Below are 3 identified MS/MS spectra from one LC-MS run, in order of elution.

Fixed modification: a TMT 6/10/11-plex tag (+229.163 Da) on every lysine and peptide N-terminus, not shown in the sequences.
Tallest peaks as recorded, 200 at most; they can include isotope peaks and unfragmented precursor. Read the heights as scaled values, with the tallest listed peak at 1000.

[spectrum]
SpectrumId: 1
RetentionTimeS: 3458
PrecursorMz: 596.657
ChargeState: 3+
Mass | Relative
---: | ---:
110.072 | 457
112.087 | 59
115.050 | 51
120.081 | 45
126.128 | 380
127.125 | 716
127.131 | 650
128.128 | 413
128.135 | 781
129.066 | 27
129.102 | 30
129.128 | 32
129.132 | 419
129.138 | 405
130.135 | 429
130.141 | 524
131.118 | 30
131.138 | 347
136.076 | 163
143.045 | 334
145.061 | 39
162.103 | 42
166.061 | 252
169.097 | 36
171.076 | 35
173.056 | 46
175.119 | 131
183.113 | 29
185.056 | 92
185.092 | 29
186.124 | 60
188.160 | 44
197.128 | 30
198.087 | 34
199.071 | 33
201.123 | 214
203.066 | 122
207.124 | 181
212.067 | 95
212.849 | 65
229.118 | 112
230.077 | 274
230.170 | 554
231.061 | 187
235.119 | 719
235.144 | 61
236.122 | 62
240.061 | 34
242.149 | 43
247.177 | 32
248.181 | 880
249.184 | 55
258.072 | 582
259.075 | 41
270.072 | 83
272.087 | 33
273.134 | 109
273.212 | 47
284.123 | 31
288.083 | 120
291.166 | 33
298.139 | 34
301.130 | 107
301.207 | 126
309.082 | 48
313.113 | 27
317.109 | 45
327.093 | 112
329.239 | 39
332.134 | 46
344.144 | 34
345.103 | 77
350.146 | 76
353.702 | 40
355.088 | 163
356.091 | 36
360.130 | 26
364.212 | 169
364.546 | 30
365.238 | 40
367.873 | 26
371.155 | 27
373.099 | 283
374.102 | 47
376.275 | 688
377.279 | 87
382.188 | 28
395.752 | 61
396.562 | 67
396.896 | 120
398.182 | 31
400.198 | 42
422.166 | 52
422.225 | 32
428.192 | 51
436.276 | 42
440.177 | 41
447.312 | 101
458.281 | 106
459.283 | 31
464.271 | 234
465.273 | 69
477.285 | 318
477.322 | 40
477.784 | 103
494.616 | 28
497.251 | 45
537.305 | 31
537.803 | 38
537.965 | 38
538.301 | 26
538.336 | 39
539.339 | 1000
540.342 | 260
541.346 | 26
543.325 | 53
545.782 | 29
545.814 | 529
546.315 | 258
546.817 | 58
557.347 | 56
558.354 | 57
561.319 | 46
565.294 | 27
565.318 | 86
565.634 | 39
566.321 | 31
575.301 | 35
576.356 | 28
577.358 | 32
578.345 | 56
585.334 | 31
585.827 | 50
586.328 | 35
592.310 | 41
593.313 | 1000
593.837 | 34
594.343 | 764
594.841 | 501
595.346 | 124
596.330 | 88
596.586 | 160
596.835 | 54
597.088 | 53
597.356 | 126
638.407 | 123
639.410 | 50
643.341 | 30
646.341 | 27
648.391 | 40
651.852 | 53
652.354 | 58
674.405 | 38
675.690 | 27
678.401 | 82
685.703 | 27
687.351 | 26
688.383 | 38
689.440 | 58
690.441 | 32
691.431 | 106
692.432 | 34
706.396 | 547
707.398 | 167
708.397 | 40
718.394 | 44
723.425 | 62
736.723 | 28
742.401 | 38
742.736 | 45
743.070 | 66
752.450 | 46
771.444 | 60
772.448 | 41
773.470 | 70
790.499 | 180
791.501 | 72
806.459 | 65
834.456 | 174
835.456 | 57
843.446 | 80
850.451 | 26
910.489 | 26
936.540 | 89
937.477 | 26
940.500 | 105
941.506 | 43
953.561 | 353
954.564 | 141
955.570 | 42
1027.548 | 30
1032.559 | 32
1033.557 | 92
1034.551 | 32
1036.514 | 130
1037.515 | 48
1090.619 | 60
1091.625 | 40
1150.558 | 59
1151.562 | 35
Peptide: AYELQSDNVYK - secure, 99%
Modifications: only the fixed ones; Chemical formula: C75[13C]8H128N16[15N]2O25; Calculated monoisotopic mass: 1786.9507 Da
Interpreted peaks: 126.128 [reporter ion], 127.125 [reporter ion], 127.131 [reporter ion], 128.128 [reporter ion], 128.135 [reporter ion], 129.128 [reporter ion], 129.132 [reporter ion], 129.138 [reporter ion], 130.135 [reporter ion], 130.141 [reporter ion], 131.138 [reporter ion], 136.076 [imm Y], 230.170 [intact tag], 273.212 [a1], 301.207 [b1], 317.109 [int SDN], 376.275 [y1], 377.279 [y1 M+1], 436.276 [a2], 464.271 [b2], 465.273 [b2 M+1], 539.339 [y2], 540.342 [y2 M+1], 541.346 [y2 M+2], 565.318 [a3], 566.321 [a3 M+1], 575.301 [b3-H2O], 593.313 [b3], 638.407 [y3], 639.410 [y3 M+1], 678.401 [a4], 688.383 [b4-H2O], 706.396 [b4], 707.398 [b4 M+1], 708.397 [b4 M+2], 752.450 [y4], 806.459 [a5], 834.456 [b5], 835.456 [b5 M+1], 850.451 [y5-NH3], 937.477 [y6-NH3], 1036.514 [b7], 1037.515 [b7 M+1], 1150.558 [b8], 1151.562 [b8 M+1]

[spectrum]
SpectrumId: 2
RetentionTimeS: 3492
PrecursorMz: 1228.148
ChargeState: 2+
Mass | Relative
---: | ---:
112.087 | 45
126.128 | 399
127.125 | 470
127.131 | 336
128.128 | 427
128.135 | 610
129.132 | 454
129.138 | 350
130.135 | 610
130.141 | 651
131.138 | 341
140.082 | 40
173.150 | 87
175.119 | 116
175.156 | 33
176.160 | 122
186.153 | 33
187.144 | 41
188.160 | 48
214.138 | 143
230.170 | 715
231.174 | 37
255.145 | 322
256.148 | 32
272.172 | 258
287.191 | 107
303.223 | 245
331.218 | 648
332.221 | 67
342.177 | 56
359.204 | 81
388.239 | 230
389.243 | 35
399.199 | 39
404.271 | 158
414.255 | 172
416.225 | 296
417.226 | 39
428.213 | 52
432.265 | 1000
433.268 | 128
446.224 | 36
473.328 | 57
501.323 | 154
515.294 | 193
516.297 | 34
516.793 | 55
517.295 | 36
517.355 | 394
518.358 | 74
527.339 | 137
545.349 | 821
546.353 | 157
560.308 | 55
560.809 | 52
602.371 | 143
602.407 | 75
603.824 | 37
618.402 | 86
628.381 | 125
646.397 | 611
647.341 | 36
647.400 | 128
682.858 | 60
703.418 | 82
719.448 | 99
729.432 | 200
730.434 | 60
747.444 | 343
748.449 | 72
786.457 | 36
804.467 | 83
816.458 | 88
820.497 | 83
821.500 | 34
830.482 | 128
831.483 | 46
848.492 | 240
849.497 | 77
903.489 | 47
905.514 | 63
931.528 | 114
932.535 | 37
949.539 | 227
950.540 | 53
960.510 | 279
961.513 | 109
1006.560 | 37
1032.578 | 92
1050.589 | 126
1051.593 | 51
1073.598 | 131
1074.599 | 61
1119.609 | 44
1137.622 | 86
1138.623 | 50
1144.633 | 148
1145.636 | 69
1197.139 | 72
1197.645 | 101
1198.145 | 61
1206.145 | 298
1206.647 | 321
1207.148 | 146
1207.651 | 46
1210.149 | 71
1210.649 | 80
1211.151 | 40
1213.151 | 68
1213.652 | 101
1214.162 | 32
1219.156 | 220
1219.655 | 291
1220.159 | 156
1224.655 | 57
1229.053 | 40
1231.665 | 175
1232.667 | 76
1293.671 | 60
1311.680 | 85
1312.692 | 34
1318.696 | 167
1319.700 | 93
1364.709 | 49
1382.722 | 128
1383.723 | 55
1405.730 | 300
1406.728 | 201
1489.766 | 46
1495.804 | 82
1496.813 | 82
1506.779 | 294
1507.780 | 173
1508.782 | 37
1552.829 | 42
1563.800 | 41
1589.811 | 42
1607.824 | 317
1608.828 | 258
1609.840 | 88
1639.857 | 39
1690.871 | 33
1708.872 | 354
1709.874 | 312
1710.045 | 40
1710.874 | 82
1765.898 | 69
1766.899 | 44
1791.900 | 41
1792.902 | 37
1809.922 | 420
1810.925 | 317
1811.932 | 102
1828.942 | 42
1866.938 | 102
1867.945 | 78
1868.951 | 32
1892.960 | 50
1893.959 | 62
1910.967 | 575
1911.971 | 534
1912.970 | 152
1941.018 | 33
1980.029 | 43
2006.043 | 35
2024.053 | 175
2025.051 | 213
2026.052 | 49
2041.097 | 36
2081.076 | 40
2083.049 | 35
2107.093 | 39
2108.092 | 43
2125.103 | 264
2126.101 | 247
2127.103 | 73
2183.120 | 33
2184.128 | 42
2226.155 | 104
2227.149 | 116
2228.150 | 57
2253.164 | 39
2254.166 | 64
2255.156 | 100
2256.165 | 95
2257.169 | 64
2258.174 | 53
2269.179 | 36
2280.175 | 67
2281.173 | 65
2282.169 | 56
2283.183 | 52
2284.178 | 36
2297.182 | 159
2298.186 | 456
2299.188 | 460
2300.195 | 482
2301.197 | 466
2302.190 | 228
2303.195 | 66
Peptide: TTITTTTTSSSALGSSTIVGSPR - secure, 99%
Modifications: only the fixed ones; Chemical formula: C99[13C]4H180N27[15N]O40; Calculated monoisotopic mass: 2454.3016 Da
Interpreted peaks: 112.087 [imm R-NH3], 126.128 [reporter ion], 127.125 [reporter ion], 127.131 [reporter ion], 128.128 [reporter ion], 128.135 [reporter ion], 129.132 [reporter ion], 129.138 [reporter ion], 130.135 [reporter ion], 130.141 [reporter ion], 131.138 [reporter ion], 175.119 [y1], 230.170 [intact tag], 231.174 [intact tag M+1], 255.145 [y2-NH3], 256.148 [y2-NH3 M+1], 272.172 [y2], 303.223 [a1], 331.218 [b1], 332.221 [b1 M+1], 342.177 [y3-NH3], 359.204 [y3], 399.199 [y4-NH3], 404.271 [a2], 414.255 [b2-H2O], 416.225 [y4], 417.226 [y4 M+1], 432.265 [b2], 433.268 [b2 M+1], 515.294 [y5], 516.297 [y5 M+1], 517.355 [a3], 518.358 [a3 M+1], 527.339 [b3-H2O], 545.349 [b3], 546.353 [b3 M+1], 618.402 [a4], 628.381 [y6], 646.397 [b4], 647.400 [b4 M+1], 719.448 [a5], 729.432 [y7], 730.434 [y7 M+1], 747.444 [b5], 748.449 [b5 M+1], 816.458 [y8], 820.497 [a6], 821.500 [a6 M+1], 830.482 [b6-H2O], 831.483 [b6-H2O M+1], 848.492 [b6], 849.497 [b6 M+1], 903.489 [y9], 931.528 [b7-H2O], 932.535 [b7-H2O M+1], 949.539 [b7], 950.540 [b7 M+1], 960.510 [y10], 961.513 [y10 M+1], 1032.578 [b8-H2O], 1050.589 [b8], 1051.593 [b8 M+1], 1073.598 [y11], 1074.599 [y11 M+1], 1119.609 [b9-H2O], 1137.622 [b9], 1138.623 [b9 M+1], 1144.633 [y12], 1145.636 [y12 M+1], 1219.156 [prec-H2O++], 1219.655 [prec-H2O++ M+1], 1220.159 [prec-H2O++ M+2], 1224.655 [b10], 1231.665 [y13], 1232.667 [y13 M+1], 1293.671 [b11-H2O], 1311.680 [b11], 1312.692 [b11 M+1], 1318.696 [y14], 1319.700 [y14 M+1], 1364.709 [b12-H2O], 1382.722 [b12], 1383.723 [b12 M+1], 1405.730 [y15], 1406.728 [y15 M+1], 1495.804 [b13], 1496.813 [b13 M+1], 1506.779 [y16], 1507.780 [y16 M+1], 1508.782 [y16 M+2], 1552.829 [b14], 1589.811 [y17-H2O], 1607.824 [y17], 1608.828 [y17 M+1], 1609.840 [y17 M+2], 1639.857 [b15], 1690.871 [y18-H2O], 1708.872 [y18], 1709.874 [y18 M+1], 1710.874 [y18 M+2], 1791.900 [y19-H2O], 1792.902 [y19-H2O M+1], 1809.922 [y19], 1810.925 [y19 M+1], 1811.932 [y19 M+2], 1892.960 [y20-H2O], 1893.959 [y20-H2O M+1], 1910.967 [y20], 1911.971 [y20 M+1], 1912.970 [y20 M+2], 1941.018 [b18], 2006.043 [y21-H2O], 2024.053 [y21], 2025.051 [y21 M+1], 2026.052 [y21 M+2], 2107.093 [y22-H2O], 2108.092 [y22-H2O M+1], 2125.103 [y22], 2126.101 [y22 M+1], 2127.103 [y22 M+2]

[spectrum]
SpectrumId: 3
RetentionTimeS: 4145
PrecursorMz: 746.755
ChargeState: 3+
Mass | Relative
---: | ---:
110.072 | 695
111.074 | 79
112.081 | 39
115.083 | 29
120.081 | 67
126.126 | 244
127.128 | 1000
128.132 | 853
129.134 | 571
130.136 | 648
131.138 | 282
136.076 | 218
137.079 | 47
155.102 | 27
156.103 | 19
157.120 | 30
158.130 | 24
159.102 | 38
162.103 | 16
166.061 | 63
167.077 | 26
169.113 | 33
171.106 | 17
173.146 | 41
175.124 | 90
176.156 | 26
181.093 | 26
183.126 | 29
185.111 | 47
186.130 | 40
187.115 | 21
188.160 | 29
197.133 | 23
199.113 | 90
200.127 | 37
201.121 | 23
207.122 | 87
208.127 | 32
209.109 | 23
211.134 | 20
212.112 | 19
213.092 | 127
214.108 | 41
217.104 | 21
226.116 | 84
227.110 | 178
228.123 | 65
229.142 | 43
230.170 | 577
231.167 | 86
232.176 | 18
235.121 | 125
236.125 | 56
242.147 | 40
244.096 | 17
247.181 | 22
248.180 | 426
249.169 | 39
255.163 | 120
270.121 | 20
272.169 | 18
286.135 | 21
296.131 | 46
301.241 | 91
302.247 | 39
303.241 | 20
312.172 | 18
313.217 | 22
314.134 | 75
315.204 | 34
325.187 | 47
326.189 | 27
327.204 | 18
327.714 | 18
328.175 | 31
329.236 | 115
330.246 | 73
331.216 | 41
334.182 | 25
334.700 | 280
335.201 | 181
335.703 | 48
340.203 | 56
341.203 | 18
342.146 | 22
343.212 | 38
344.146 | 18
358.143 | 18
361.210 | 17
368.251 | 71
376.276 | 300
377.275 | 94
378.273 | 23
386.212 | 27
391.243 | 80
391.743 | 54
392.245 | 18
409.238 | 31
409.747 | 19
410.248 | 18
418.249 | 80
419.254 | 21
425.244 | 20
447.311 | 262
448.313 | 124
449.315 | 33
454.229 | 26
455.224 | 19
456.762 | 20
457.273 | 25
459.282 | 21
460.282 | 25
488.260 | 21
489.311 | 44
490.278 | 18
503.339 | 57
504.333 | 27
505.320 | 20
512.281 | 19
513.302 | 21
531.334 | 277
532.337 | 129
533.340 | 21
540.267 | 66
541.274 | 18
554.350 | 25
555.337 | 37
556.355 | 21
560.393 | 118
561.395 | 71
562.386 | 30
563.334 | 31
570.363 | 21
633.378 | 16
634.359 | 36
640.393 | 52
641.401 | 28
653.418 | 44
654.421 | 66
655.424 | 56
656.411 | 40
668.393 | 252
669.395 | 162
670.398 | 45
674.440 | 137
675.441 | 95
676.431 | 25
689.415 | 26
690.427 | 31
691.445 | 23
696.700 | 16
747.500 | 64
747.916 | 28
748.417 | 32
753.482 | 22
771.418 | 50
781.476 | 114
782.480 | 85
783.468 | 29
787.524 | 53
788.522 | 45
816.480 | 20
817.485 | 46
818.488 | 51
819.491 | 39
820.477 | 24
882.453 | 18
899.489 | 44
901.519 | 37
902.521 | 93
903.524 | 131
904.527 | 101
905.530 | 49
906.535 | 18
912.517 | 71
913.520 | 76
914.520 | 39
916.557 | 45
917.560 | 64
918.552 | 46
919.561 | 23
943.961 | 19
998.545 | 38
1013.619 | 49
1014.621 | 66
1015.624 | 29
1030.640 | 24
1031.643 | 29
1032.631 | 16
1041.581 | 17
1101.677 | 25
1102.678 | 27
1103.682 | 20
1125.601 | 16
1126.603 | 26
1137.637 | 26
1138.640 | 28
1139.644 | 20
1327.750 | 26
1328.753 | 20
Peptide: TSIHIMPDTPEINLAK - secure, 99%
Modifications: only the fixed ones; Chemical formula: C94[13C]8H170N22[15N]2O29S; Calculated monoisotopic mass: 2237.2495 Da
Interpreted peaks: 110.072 [imm H], 111.074 [imm H M+1], 126.126 [reporter ion], 127.128 [reporter ion], 128.132 [reporter ion], 129.134 [reporter ion], 130.136 [reporter ion], 131.138 [reporter ion], 230.170 [intact tag], 314.134 [int PDT], 331.216 [b1], 334.700 [b4++], 335.201 [b4++ M+1], 335.703 [b4++ M+2], 376.276 [y1], 377.275 [y1 M+1], 378.273 [y1 M+2], 391.243 [b5++], 391.743 [b5++ M+1], 392.245 [b5++ M+2], 418.249 [b2], 419.254 [b2 M+1], 447.311 [y2], 448.313 [y2 M+1], 449.315 [y2 M+2], 454.229 [int PEIN], 456.762 [b6++], 503.339 [a3], 531.334 [b3], 532.337 [b3 M+1], 533.340 [b3 M+2], 560.393 [y3], 561.395 [y3 M+1], 640.393 [a4], 641.401 [a4 M+1], 668.393 [b4], 669.395 [b4 M+1], 670.398 [b4 M+2], 674.440 [y4], 675.441 [y4 M+1], 753.482 [a5], 781.476 [b5], 782.480 [b5 M+1], 787.524 [y5], 788.522 [y5 M+1], 912.517 [b6], 913.520 [b6 M+1], 914.520 [b6 M+2], 916.557 [y6], 1013.619 [y7]

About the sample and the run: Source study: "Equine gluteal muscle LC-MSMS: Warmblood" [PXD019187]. This sample is of Equus caballus origin. Sample details: strain: Warmblood; material: gluteus medius muscle; mixed groups: myofibrillar myopathy and control horses in one TMT10 set; extract: RIPA buffer protein extract, tryptic peptides. Digestion: trypsin. The instrument in this experiment was Q Exactive HF.